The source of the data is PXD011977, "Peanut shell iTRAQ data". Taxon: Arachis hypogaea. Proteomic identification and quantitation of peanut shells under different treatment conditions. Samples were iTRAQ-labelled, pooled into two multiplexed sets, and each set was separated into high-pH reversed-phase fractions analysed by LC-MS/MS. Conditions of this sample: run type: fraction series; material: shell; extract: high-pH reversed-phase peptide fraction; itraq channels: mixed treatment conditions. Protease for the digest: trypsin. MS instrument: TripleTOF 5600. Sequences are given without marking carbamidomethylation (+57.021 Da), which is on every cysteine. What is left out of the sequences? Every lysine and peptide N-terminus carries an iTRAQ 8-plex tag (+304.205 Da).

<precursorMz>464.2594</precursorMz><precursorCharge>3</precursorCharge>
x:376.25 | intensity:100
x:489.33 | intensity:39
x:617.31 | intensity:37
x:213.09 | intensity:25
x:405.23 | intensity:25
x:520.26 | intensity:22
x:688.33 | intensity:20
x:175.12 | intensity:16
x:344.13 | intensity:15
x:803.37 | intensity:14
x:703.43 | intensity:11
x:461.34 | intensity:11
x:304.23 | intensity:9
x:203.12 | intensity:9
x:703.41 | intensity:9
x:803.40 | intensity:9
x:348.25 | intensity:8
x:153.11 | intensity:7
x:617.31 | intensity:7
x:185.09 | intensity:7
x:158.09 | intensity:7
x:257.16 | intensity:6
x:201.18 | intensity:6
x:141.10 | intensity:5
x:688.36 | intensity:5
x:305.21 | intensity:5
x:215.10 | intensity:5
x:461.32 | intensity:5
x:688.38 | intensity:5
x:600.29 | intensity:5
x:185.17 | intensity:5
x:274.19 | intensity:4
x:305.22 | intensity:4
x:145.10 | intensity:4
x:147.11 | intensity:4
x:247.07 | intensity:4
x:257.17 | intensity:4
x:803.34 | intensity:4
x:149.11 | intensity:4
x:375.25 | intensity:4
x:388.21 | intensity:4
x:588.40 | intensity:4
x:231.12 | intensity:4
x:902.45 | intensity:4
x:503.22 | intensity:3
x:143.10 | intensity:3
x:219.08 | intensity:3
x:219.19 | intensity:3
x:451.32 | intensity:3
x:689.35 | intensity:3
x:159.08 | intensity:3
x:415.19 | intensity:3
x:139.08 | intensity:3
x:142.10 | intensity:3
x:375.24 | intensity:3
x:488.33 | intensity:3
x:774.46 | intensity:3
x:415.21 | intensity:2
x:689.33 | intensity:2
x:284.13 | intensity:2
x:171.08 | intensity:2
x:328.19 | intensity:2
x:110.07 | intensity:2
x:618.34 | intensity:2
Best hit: ALVDAPDMVR
Chance of being right: 0.99
Also possible: none
Modifications: only the fixed ones | Molecular formula: C53[13C]7H103N16[15N]O18S | Precursor mass error: -2.1 ppm | Matched intensity: 75% | Cleavages seen: 9 of 9 | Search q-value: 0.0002 | Order not shown by the fragments: none
Marked peaks: 158.09 -> y1-NH3, 175.12 -> y1, 185.09 -> int PD-CO, 203.12 -> y3^2+, 213.09 -> int PD, 215.10 -> int VD, 219.08 -> int DM-CO, 231.12 -> int MV, 247.07 -> int DM, 257.16 -> y2-NH3, 274.19 -> y2, 284.13 -> int DAP, 328.19 -> int LVD, 344.13 -> int PDM, 348.25 -> a1, 376.25 -> b1, 388.21 -> y3-NH3, 405.23 -> y3, 461.34 -> a2, 489.33 -> b2, 503.22 -> y4-NH3, 520.26 -> y4, 588.40 -> b3, 600.29 -> y5-NH3, 617.31 -> y5, 688.33 -> y6, 689.33 -> y6 isotope, 703.43 -> b4, 774.46 -> b5, 803.37 -> y7, 902.45 -> y8